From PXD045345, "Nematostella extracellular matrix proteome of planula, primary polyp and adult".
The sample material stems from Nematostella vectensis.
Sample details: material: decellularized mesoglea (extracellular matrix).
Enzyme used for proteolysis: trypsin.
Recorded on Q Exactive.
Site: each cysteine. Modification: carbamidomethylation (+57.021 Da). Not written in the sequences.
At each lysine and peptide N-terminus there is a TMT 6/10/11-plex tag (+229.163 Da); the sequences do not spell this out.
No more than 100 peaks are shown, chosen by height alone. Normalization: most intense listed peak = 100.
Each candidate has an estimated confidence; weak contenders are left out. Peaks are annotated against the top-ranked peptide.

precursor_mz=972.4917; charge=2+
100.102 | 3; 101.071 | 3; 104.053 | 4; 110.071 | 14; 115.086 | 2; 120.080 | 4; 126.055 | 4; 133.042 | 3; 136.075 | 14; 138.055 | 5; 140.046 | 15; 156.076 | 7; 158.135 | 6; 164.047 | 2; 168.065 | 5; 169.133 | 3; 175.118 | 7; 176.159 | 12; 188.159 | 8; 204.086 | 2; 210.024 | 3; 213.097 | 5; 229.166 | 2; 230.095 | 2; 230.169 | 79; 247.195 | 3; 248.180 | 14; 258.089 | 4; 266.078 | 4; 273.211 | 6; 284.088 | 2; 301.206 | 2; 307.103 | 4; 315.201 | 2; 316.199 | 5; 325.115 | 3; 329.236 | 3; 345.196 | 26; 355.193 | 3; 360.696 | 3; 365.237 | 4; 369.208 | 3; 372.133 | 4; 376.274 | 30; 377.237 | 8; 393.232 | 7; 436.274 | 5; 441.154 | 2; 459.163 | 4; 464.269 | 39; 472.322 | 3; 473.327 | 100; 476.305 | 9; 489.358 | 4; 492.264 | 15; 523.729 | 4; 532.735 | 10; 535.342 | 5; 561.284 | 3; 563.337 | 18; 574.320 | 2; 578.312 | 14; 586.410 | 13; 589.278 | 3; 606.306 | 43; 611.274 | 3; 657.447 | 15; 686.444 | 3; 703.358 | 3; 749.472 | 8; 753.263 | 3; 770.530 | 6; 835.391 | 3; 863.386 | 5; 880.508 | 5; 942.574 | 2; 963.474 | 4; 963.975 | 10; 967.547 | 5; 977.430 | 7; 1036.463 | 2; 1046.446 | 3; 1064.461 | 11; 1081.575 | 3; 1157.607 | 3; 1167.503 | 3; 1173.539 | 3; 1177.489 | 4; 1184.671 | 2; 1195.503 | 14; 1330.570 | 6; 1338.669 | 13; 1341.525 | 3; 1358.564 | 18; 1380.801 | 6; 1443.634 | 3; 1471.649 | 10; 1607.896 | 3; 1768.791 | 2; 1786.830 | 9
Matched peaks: 376.274: y1 +K; 473.327: y2 +P; 586.410: y3 +L; 749.472: y4 +Y; 880.508: y5 +M; 967.547: y6 +S; 1338.669: y9 +PCN; 345.196: b1 +D; 492.264: b2 +F; 606.306: b3 +N; 703.358: b4 +P; 863.386: b5 +C; 977.430: b6 +N; 1064.461: b7 +S; 1195.503: b8 +M; 1358.564: b9 +Y; 1471.649: b10 +L; 589.278: b3-17; 1046.446: b7-18; 1177.489: b8-18; 464.269: a2; 578.312: a3; 835.391: a5; 1036.463: a7; 1167.503: a8; 1330.570: a9; 963.474: precursor-18(2+); 963.975: precursor-17(2+); 230.095: internal PC-28; 258.089: internal PC; 372.133: internal NPC; 459.163: internal PCNS; 753.263: internal PCNSMY; 104.053: immonium M; 120.080: immonium F; 133.042: immonium C(cam); 136.075: immonium Y; 230.169: intact tag
Matches: {"DFNPCNSMYLPK": "99%"}
Mods: only the fixed ones; Calculated monoisotopic mass: 1942.9687 Da; Error: +0.1 ppm; Intensity explained: 63%; Cleavages seen: 11 of 11; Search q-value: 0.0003; Protein: Uncharacterized protein (NEMVEDRAFT_v1g216737, A7SSF6); Taxon: Nematostella vectensis; Stretches of unproven order: none